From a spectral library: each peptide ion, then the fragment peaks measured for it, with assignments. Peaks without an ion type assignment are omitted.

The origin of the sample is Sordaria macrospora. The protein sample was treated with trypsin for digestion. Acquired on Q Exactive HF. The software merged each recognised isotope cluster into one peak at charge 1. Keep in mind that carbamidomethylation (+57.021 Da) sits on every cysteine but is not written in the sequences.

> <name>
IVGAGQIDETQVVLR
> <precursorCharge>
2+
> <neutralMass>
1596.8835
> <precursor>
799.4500
129.0662|20.1% = GA internal
129.1024|21.4% = VG-CO internal
157.0976|4.0% = VG internal
158.0927|2.7% = y1-NH3+
175.1192|32.7% = y1+
185.1653|100.0% = a2+
186.0878|38.1% = GQ internal
201.1243|17.4% = ID-CO internal
213.1604|33.9% = b2+
214.1568|3.4% = QI-CO internal
228.1346|8.6% = QV internal
229.1179|8.1% = ID internal
242.1508|2.4% = QI internal
257.1241|8.7% = AGQ internal
270.1801|56.0% = b3+
288.2034|20.2% = y2+
299.1723|4.0% = GQI internal
313.2236|9.4% = a4+
314.1443|15.8% = GAGQ internal
341.2189|7.4% = b4+
370.2446|8.4% = y3-NH3+
387.2703|21.6% = y3+
486.3383|11.1% = y4+
509.2729|2.1% = b6-NH3+
526.3008|3.2% = b6+
614.3980|8.4% = y5+
715.4481|27.4% = y6+
844.4903|21.7% = y7+
959.5195|74.4% = y8+
1072.5984|42.1% = y9+
1200.6500|3.6% = y10+
1257.6862|27.2% = y11+
1328.7123|2.1% = y12+
1385.7273|30.1% = y13+
$$$$
Confidence: near certain

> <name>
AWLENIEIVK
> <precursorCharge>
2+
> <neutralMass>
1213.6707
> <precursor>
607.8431
84.0453|10.0% = immonium E-H2O
84.0814|19.1% = immonium K-NH3
86.0973|100.0% = immonium L/I
102.0562|5.8% = immonium E
129.1025|24.7% = y1-H2O+
130.0865|5.9% = y1-NH3+
147.1129|10.2% = y1+
159.0921|10.4% = immonium W
230.1299|49.3% = a2+
246.1814|7.5% = y2+
258.1252|57.9% = b2+
359.2672|6.3% = y3+
844.4874|5.9% = y7+
957.5602|7.7% = y8+
$$$$
Confidence: near certain

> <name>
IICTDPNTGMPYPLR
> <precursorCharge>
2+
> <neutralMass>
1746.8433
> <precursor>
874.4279
133.0433|64.6% = immonium C(cam)
175.1195|30.9% = y1+
199.1810|100.0% = a2+
227.1761|42.5% = b2+
313.1508|6.9% = PNT internal
359.1026|36.2% = CTD-H2O internal
368.2301|8.9% = y3-NH3+
377.1129|62.9% = CTD internal
385.2564|52.6% = y3+
387.2065|29.6% = b3+
490.1986|8.2% = ICTD internal
585.2639|2.9% = b5-H2O+
603.2789|2.8% = b5+
645.3734|84.0% = y5+
776.4127|3.0% = y6+
833.4448|16.7% = y7+
934.4794|13.9% = y8+
1048.5159|6.2% = y9+
1128.5475|3.8% = y10-NH3+
1260.6044|11.5% = y11+
$$$$
Confidence: near certain